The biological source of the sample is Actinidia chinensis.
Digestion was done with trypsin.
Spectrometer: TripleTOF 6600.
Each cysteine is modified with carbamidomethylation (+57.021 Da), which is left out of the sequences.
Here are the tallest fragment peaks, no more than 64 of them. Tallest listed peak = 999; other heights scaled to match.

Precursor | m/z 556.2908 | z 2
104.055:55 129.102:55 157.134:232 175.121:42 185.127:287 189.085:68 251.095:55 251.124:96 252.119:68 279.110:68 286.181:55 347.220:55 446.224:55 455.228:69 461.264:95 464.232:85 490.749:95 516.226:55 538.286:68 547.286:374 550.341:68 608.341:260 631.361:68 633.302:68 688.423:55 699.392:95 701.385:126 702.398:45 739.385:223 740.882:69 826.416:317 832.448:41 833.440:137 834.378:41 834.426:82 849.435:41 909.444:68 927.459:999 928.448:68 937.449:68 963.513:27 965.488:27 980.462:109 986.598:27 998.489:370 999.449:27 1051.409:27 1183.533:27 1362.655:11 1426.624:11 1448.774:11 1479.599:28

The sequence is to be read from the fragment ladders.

From precursor m/z 556.2908 and charge 2+, the neutral mass comes to 1110.567 Da.

Here is the y series, read from the C-terminus and starting from water plus a proton (19.018):
y(n) 461.264: +442.246 = a gap that this step does not resolve
y(n) 608.341: +147.077 = F
y(n) 739.385: +131.044 = M
y(n) 826.416: +87.031 = S
y(n) 927.459: +101.043 = T
y(n) 998.489: +71.030 = A
Last y ion to MH+: 113.09 = L/I

b ladder, read from the N-terminal end, beginning with a proton (1.007):
b2 185.127: +184.120 = possibly A + L/I (order not shown)
b3 286.181: +101.054 = T
b(n) 965.488: +679.307 = a gap that this step does not resolve
Difference between MH+ less water and the last b ion: 128.08 = K

Between the cleavages of b 965.488 and y 461.264, by the precursor mass: 314.17 = possibly K + W (order not shown)

Together the steps give LATSMF[314.17]K, with each open stretch written as its mass. I and L are not distinguished.

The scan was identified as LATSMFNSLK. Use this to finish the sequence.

314.17 Da is NSL, whose residues add up to 314.159.
The peptide's calculated mass is 1110.574 Da.

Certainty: 0.90
Annotated peaks: 104.055 is M immonium, 129.102 is y1-H2O, 157.134 is a2, 185.127 is b2, 189.085 is internal-TS, 286.181 is b3, 455.228 is y8-H2O++, 461.264 is y4, 464.232 is y8++, 490.749 is y9-H2O++, 547.286 is precursor-H2O++, 608.341 is y5, 633.302 is b6-H2O, 739.385 is y6, 826.416 is y7, 834.378 is b8-H2O, 909.444 is y8-H2O, 927.459 is y8, 965.488 is b9, 998.489 is y9